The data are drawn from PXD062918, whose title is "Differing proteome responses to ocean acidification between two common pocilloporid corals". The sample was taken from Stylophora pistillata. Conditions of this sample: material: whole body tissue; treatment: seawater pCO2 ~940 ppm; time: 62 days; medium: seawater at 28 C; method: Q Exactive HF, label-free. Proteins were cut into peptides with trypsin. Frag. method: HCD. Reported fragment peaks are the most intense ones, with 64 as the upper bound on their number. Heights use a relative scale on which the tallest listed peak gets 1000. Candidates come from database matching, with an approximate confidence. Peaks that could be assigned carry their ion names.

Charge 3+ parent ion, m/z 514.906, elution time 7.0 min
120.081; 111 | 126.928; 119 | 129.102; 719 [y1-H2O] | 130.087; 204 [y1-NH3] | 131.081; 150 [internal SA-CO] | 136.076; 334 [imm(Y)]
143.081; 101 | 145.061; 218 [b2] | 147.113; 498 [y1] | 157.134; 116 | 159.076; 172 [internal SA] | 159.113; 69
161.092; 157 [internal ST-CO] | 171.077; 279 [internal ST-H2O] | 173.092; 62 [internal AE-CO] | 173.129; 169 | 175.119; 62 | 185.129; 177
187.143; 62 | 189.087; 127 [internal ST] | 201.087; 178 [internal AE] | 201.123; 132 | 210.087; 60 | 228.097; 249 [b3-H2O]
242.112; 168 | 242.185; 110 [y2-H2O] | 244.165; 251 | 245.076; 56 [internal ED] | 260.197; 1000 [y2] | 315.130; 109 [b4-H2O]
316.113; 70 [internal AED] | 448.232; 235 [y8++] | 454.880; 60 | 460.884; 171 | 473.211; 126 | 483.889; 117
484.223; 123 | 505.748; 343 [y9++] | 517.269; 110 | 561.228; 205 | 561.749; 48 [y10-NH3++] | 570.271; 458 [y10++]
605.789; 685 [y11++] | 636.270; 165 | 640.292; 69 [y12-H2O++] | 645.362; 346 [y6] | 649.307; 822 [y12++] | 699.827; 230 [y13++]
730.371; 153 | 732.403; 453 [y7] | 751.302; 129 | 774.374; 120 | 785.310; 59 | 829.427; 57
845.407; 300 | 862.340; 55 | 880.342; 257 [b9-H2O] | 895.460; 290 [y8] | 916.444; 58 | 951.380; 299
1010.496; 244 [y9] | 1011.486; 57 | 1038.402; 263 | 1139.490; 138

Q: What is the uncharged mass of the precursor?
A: That works out to 1541.696 Da: (m/z − 1.00728) × 3.

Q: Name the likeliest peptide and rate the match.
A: GSTSAEDYSGGRDIK [0.99]

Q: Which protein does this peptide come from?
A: protein disulfide-isomerase (PDIL2-1, A0A2B4T1J6), residues 102 to 116.

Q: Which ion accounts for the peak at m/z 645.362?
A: That peak, m/z 645.362, is y6: the last 6 residues (GGRDIK), charge 1+.

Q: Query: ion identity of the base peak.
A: The peak at m/z 260.197 is y2: the last 2 residues (IK), charge 1+.